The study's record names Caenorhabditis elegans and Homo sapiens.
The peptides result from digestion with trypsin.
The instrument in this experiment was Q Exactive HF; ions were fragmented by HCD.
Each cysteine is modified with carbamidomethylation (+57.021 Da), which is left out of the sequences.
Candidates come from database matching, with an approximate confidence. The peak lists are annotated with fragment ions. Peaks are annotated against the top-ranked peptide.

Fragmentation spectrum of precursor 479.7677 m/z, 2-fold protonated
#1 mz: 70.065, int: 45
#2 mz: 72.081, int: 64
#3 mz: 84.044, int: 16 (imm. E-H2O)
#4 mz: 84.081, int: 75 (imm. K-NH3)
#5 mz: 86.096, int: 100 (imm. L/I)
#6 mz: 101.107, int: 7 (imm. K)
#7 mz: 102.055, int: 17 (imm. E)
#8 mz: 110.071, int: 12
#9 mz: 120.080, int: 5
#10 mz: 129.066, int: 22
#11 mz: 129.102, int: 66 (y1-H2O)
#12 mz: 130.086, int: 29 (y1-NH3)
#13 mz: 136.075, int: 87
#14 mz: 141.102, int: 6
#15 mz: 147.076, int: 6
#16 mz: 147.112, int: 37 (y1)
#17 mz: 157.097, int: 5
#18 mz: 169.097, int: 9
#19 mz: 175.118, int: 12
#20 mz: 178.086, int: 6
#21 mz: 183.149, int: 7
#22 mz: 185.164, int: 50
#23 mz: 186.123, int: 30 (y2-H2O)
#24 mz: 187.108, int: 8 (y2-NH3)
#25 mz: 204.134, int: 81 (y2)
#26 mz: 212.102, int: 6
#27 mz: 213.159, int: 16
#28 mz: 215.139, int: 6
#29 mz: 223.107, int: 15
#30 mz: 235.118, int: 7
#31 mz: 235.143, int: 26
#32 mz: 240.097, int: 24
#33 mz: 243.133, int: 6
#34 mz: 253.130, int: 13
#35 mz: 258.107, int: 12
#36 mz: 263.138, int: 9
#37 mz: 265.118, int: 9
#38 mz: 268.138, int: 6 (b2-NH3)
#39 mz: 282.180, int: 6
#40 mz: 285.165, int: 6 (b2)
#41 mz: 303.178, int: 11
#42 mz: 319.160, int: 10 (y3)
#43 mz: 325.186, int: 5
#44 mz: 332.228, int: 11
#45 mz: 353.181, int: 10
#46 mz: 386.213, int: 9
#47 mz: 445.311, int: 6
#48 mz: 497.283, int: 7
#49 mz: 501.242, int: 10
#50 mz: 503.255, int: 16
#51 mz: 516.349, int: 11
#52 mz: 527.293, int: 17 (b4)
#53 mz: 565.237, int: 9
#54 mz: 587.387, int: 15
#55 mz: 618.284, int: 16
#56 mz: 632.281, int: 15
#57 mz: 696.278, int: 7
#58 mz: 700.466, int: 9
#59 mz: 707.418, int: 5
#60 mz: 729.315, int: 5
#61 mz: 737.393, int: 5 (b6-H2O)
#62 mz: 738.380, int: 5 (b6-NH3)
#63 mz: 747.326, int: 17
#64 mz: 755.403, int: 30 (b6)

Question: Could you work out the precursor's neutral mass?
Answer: In daltons, 957.521, from (m/z − 1.00728) × 2.

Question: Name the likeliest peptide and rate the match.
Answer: QRLEIDGK (99%)

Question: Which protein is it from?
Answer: Kinesin-like protein KIF7 (KIF7, Q2M1P5, Homo sapiens), residues 1020 to 1027.

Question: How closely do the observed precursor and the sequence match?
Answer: With a calculated m/z of 479.7694, the error comes to -3.6 ppm.

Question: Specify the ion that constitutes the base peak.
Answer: The peak at m/z 86.096 is the ion imm. L/I, which here means the immonium ion of leucine or isoleucine.